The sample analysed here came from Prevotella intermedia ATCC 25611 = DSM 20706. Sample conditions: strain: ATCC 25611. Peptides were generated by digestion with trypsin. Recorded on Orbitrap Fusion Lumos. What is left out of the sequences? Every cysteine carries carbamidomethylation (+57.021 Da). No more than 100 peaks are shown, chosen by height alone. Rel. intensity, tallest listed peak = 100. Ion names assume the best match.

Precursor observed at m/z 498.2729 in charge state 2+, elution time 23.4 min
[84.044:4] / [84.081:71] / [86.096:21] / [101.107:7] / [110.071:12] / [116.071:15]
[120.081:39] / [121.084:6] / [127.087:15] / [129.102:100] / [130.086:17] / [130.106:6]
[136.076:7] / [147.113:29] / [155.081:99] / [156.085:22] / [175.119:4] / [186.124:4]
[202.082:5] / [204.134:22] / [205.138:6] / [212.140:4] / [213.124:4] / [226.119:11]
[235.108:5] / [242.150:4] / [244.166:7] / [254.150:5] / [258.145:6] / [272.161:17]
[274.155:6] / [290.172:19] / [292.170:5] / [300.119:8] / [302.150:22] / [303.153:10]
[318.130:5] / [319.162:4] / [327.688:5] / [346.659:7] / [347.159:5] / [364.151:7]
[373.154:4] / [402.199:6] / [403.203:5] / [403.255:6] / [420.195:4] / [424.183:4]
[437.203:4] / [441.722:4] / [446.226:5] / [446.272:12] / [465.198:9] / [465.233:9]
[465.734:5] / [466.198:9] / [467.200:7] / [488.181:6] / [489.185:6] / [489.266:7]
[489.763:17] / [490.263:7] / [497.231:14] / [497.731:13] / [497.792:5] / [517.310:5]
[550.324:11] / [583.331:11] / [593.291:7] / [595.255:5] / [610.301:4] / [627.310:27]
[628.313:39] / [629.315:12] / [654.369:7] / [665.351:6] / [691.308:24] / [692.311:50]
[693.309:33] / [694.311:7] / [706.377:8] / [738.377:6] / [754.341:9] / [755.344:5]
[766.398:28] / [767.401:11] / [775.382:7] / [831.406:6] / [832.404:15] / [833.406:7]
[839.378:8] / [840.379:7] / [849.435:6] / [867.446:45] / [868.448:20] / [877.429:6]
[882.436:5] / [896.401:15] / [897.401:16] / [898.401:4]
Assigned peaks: y1 = 147.113, y2 = 290.172, y3 = 403.255, y4 = 550.324, y5 = 665.351, y6 = 766.398, y7 = 867.446, b4 = 446.226, b5 = 593.291, b6 = 706.377, b7 = 849.435, y1-H2O = 129.102, y1-NH3 = 130.086, y2-H2O = 272.161, b2-H2O = 212.140, b2-NH3 = 213.124, b7-NH3 = 832.404, a1 = 101.107, p-H2O++ = 489.266, p-NH3++ = 489.763, TTD-H2O internal = 300.119, TTD internal = 318.130, TDF internal = 364.151, TTDF internal = 465.198, imm K-NH3 = 84.081, imm L/I = 86.096, imm F = 120.081, imm F isotope = 121.084, y1-H2O isotope = 130.106, p-NH3++ isotope = 490.263, y6 isotope = 767.401, b7-NH3 isotope = 833.406, y7 isotope = 868.448
Suggested sequence: KTTDFIE(me)K 90%
Mods: methylation on E7
Chemical formula: C45H74N10O15
Explained intensity: 43%
Cleavages seen: 7 of 7
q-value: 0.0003
Precursor neutral mass: 994.531 Da
Order not shown by the fragments: none